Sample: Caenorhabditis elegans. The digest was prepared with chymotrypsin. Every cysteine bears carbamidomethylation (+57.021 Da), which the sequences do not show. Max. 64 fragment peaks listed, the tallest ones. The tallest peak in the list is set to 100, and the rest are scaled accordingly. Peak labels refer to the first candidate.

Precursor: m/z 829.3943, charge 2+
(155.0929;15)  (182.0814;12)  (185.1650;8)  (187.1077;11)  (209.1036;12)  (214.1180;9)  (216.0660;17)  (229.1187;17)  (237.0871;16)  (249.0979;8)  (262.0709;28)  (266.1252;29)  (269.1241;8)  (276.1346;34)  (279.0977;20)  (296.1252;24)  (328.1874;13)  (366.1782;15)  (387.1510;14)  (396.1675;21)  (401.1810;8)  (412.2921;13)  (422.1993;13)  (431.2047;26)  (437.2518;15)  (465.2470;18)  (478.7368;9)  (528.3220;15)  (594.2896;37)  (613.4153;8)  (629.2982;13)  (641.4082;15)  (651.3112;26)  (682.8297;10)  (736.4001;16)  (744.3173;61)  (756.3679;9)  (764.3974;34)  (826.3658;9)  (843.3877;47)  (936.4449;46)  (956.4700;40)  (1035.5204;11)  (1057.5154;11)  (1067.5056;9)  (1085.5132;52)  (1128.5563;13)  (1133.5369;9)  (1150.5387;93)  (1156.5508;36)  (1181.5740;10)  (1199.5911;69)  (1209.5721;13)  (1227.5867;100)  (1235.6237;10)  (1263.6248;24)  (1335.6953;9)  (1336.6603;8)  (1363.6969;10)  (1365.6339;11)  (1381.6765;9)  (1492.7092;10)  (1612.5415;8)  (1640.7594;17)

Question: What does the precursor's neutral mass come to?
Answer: Subtract 1.00728 from the m/z and multiply the result by 2: 1656.774 Da.

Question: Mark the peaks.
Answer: b2-NH3 (269.12), y2-H2O (276.13), internal DVL (328.19), b3 (401.18), b7(2+) (422.20), y3 (431.20), b8(2+) (478.74), b5 (629.30), b12(2+) (682.83), b6 (744.32), y13-NH3(2+) (756.37), b7-NH3 (826.37), b7 (843.39), b8 (956.47), a9 (1057.52), b9-H2O (1067.51), b9 (1085.51), a10 (1128.56), b10 (1156.55), a11 (1199.59), b11-H2O (1209.57), b11 (1227.59), b13 (1492.71)

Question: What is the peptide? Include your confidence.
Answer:
#1 ERDVEDVLEAAHQF (secure, 99%)

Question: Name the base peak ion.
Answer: At m/z 1227.5867 the ion is b11, which denotes the first 11 residues (ERDVEDVLEAA), charge 1+.

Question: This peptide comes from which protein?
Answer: Isobutyryl-CoA dehydrogenase, mitochondrial (acdh-9, Q95YB2), residues 28 to 41.